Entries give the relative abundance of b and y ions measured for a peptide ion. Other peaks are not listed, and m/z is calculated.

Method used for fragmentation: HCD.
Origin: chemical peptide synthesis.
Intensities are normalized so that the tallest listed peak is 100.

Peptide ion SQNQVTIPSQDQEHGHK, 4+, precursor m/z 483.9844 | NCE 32
147.1128	11	y(1)
216.0979	16	b(2)
284.1717	6	y(2)
341.1932	12	y(3)
388.1794	14	y(10)^3+
458.1994	23	b(4)
478.2521	14	y(4)
533.2390	23	y(9)^2+
557.2678	10	b(5)
581.7654	100	y(10)^2+
638.3074	7	y(11)^2+
658.3155	14	b(6)
735.3533	4	y(6)
850.3802	15	y(7)
1065.4708	14	y(9)

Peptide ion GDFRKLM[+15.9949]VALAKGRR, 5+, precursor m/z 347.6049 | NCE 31
173.0557	8	b(2)
175.1190	54	y(1)
194.6244	5	y(3)^2+
258.6719	33	y(4)^2+
288.8181	2	b(7)^3+
294.1904	100	y(5)^2+
350.7325	80	y(6)^2+
359.2057	4	b(6)^2+
386.2510	57	y(7)^2+
388.2415	11	y(3)
432.7234	10	b(7)^2+
435.7852	23	y(8)^2+
482.2577	6	b(8)^2+
509.3029	3	y(9)^2+
516.3365	6	y(4)
517.7762	3	b(9)^2+
587.3736	6	y(5)
604.3202	4	b(5)
717.4042	3	b(6)

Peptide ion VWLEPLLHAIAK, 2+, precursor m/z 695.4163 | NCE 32
147.1128	5	y(1)
218.1499	6	y(2)
286.1550	100	b(2)
331.2340	3	y(3)
383.2527	1	y(7)^2+
399.2391	20	b(3)
402.2711	6	y(4)
431.7791	15	y(8)^2+
496.3004	1	y(9)^2+
528.2817	6	b(4)
530.3029	1	b(9)^2+
539.3300	15	y(5)
552.8424	3	y(10)^2+
625.3344	1	b(5)
645.8821	5	y(11)^2+
652.4141	7	y(6)
738.4185	1	b(6)
765.4981	3	y(7)
851.5026	1	b(7)
862.5509	73	y(8)
988.5615	1	b(8)
991.5935	24	y(9)
1059.5986	2	b(9)
1104.6776	36	y(10)
1172.6826	1	b(10)
1243.7197	1	b(11)
1290.7568	2	y(11)

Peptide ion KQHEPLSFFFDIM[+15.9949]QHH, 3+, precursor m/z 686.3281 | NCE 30
156.0768	54	y(1)
257.1608	11	b(2)
262.1348	2	b(4)^2+
284.6185	5	y(4)^2+
293.1357	27	y(2)
310.6612	12	b(5)^2+
341.1605	21	y(5)^2+
367.2032	27	b(6)^2+
394.2197	14	b(3)
398.6740	19	y(6)^2+
410.7192	43	b(7)^2+
421.1942	16	y(3)
472.2082	47	y(7)^2+
484.2534	100	b(8)^2+
523.2623	42	b(4)
545.7424	25	y(8)^2+
557.7877	76	b(9)^2+
568.2296	48	y(4)
619.2766	8	y(9)^2+
620.3151	3	b(5)
631.3218	19	b(10)^2+
662.7926	5	y(10)^2+
681.3137	36	y(5)
688.8353	27	b(11)^2+
719.3347	1	y(11)^2+
733.3992	15	b(6)
745.3774	5	b(12)^2+
767.8610	10	y(12)^2+
796.3406	67	y(6)
818.8951	2	b(13)^2+
820.4312	20	b(7)
832.3823	3	y(13)^2+
882.9243	1	b(14)^2+
900.9117	10	y(14)^2+
943.4091	63	y(7)
951.4538	4	b(15)^2+
967.4996	34	b(8)
1090.4774	20	y(8)
1114.5680	17	b(9)
1237.5459	2	y(9)